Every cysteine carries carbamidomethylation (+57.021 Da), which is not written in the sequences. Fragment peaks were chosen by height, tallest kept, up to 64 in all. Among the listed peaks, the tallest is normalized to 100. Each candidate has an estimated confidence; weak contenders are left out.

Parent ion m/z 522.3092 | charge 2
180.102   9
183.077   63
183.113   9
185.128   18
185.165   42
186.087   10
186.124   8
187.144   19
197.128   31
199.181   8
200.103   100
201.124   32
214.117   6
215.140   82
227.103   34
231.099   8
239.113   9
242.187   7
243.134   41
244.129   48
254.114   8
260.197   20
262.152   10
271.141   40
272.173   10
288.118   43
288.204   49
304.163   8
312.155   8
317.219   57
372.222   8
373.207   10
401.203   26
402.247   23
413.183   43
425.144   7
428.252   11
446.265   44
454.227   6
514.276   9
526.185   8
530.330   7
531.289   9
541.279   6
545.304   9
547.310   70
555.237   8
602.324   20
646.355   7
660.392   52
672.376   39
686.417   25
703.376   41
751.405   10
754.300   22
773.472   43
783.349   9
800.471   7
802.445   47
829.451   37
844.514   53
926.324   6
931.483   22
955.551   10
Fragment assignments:
260.197 y2 +LK
317.219 y3 +G
446.265 y4 +E
547.310 y5 +T
660.392 y6 +I
773.472 y7 +I
844.514 y8 +A
200.103 b2 +AQ
271.141 b3 +A
242.187 y2-H2O
428.252 y4-H2O
955.551 y9-NH3
183.077 b2-NH3
254.114 b3-NH3
288.118 internal TEG
401.203 internal ITEG
Rank 1: AQAIITEGLK
Reliability: high
Chemical formula: C46H82N12O15 | Monoisotopic mass: 1042.6023 Da | Mass error: +1.5 ppm | Matched intensity: 41% | Backbone bonds with an ion: 7 of 9 | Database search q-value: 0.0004 | Precursor neutral mass: 1042.604 Da

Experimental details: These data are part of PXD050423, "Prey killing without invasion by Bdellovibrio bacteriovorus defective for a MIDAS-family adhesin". Conditions of this sample: organism: Escherichia coli prey with Bdellovibrio bacteriovorus predator; strain: B. bacteriovorus HD100 Δbd0875 on E. coli S17-1; material: empty bdelloplasts enriched by Percoll gradient; genotype: predator deletion of bd0875 (MIDAS adhesin). Digestion of the proteins employed trypsin. The fragmentation method was HCD, and the measurements were made on Q Exactive.